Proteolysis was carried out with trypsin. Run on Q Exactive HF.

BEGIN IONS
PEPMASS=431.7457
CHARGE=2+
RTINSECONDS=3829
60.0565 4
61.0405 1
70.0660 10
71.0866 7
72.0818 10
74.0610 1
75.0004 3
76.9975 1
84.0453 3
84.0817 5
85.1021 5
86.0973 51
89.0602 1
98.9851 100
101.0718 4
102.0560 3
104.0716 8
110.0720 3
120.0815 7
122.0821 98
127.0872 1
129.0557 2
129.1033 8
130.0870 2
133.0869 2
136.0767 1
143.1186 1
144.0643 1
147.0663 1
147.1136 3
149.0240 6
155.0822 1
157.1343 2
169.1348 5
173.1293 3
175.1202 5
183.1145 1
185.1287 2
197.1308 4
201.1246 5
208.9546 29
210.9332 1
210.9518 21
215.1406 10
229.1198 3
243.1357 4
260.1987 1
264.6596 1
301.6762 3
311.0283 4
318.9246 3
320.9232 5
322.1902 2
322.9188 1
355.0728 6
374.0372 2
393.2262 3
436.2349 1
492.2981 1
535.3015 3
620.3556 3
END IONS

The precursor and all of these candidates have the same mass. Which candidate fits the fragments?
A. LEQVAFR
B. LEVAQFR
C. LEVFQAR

Answer: A

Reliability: almost certain
Peak labels:
immonium V: 72.0818
immonium E-H2O: 84.0453
immonium L/I: 86.0973
immonium Q: 101.0718
immonium E: 102.0560
immonium F: 120.0815
y1: 175.1202
a2: 215.1406
b2: 243.1357
y2: 322.1902
y3: 393.2262
y4: 492.2981
y5: 620.3556